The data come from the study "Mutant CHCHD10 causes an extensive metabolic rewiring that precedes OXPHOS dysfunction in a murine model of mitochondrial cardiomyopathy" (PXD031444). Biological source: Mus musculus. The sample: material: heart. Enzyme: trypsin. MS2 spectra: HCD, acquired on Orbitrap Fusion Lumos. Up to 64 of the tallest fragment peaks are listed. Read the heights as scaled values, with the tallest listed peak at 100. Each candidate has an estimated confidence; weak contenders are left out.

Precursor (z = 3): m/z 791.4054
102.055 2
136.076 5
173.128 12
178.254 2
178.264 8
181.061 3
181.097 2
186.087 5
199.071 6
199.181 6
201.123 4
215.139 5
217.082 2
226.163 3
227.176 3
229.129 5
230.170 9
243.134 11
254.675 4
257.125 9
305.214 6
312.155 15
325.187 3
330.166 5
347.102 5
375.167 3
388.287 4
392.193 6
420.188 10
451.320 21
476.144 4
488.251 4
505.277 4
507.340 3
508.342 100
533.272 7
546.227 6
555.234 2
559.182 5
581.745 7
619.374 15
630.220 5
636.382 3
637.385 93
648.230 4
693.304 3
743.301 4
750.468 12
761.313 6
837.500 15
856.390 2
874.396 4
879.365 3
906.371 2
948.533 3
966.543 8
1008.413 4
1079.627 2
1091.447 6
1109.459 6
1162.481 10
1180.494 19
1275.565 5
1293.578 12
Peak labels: 451.320 y1 +K(+304.21); 226.163 y1^2; 508.342 y2 +G; 254.675 y2^2; 637.385 y3 +E; 750.468 y4 +I; 837.500 y5 +S; 966.543 y6 +E; 1079.627 y7 +I; 186.087 b3 +GAG; 257.125 b4 +A; 420.188 b5 +Y; 533.272 b6 +I; 693.304 b7 +C(+57.02); 879.365 b9 +GE; 1008.413 b10 +E; 1109.459 b11 +T; 1180.494 b12 +A; 1293.578 b13 +L; 619.374 y3-H2O; 948.533 y6-H2O; 1091.447 b11-H2O; 1162.481 b12-H2O; 1275.565 b13-H2O; 229.129 a4; 392.193 a5; 505.277 a6; 173.128 int(SI-CO); 199.071 int(ES-H2O); 199.181 int(LI-CO); 201.123 int(SI); 215.139 int(IE-CO); 217.082 int(ES); 227.176 int(LI); 243.134 int(IE); 312.155 int(IES-H2O); 330.166 int(IES); 347.102 int(C(+57.02)GE); 476.144 int(C(+57.02)GEE); 102.055 immonium E; 136.076 immonium Y; 305.214 tag ion
Candidate peptides:
* GAGAYIC(+57.02)GEETALIESIEGK(+304.21) | 99%
Modified residues: carbamidomethylation on C7 and a TMTpro tag on K20
Monoisotopic mass: 2371.1902 Da
Error: +1.8 ppm
Share of listed intensity explained: 84%
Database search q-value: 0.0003
Protein's organism: Mus musculus